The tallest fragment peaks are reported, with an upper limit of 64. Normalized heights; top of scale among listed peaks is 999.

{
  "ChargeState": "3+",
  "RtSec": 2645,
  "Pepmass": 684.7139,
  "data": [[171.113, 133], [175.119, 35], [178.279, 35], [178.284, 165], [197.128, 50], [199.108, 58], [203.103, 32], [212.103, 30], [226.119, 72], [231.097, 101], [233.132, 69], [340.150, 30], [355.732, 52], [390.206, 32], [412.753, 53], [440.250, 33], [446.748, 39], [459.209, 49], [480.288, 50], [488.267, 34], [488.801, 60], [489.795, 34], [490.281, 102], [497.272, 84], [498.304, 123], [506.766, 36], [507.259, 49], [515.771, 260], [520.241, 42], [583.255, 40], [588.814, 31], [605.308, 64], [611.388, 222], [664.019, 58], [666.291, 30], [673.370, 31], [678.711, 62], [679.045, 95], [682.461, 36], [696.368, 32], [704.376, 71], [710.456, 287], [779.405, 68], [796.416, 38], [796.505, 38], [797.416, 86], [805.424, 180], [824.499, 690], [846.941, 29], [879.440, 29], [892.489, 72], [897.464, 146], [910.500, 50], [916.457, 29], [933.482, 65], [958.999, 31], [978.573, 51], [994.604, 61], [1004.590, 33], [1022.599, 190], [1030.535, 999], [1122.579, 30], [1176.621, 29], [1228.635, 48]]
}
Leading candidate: RLIDIVNPTPQTVDALMR
Confidence: 0.99
Measured neutral mass: 2051.120 Da
Ion assignments:
ion	m/z
y1+	175.119
y4+	490.281
y5+	605.308
y6+	704.376
y7+	805.424
y8+	933.482
y9+	1030.535
y9++	515.771
y11+	1228.635
b4+	498.304
b5+	611.388
b6+	710.456
b6++	355.732
b7+	824.499
b7++	412.753
b9+	1022.599
y8-NH3+	916.457
y9-H2O++	506.766
y9-NH3++	507.259
b9-H2O+	1004.590
a6+	682.461
a7+	796.505
a9+	994.604
prec-H2O+++	678.711
prec-NH3+++	679.045
PT-CO internal	171.113
PT internal	199.108
NP internal	212.103
PQ internal	226.119

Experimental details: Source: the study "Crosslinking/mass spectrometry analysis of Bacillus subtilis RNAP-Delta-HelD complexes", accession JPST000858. The proteins underwent trypsin digestion. Acquisition instrument: Orbitrap Fusion Lumos.